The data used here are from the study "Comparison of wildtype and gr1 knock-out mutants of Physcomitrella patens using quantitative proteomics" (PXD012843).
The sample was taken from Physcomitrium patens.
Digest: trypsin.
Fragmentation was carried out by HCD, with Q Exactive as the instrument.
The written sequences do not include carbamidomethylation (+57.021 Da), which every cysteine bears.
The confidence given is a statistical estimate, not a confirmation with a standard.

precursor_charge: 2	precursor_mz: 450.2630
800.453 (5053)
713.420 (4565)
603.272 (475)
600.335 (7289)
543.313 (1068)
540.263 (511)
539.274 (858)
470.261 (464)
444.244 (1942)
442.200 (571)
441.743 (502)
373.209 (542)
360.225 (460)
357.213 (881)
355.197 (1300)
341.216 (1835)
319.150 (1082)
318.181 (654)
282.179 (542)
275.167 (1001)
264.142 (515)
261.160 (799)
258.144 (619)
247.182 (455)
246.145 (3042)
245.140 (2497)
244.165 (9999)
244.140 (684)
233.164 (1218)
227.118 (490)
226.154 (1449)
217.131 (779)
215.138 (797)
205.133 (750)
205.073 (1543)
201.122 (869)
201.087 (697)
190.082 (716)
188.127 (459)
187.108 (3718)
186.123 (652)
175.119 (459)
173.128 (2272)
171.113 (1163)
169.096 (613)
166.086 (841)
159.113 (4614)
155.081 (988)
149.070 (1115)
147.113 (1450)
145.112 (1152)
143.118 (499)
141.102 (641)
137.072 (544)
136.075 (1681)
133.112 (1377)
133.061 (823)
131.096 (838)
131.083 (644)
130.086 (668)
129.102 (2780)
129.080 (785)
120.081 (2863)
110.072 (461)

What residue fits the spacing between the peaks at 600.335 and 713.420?
The peaks are 113.085 apart, matching leucine or isoleucine (L/I) with residue mass 113.084.

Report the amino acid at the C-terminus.
That is lysine (K).

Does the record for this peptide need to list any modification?
No, none to report.

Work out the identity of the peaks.
129.102 (y1-H2O), 130.086 (y1-NH3), 143.118 (internal LG-CO), 147.113 (y1), 159.113 (a2), 169.096 (b2-H2O), 171.113 (internal LG), 173.128 (internal SL-CO), 187.108 (b2), 201.087 (internal AE), 201.122 (internal SL), 226.154 (y2-H2O), 244.165 (y2), 258.144 (internal SLG), 282.179 (b3-H2O), 341.216 (internal LGVA), 355.197 (y3-H2O), 357.213 (b4), 373.209 (y3), 444.244 (y4), 543.313 (y5), 600.335 (y6), 713.420 (y7), 800.453 (y8)

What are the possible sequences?
VSLGVAEPK
Reliability: 99%

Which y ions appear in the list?
y1, y2, y3, y4, y5, y6, y7 and y8.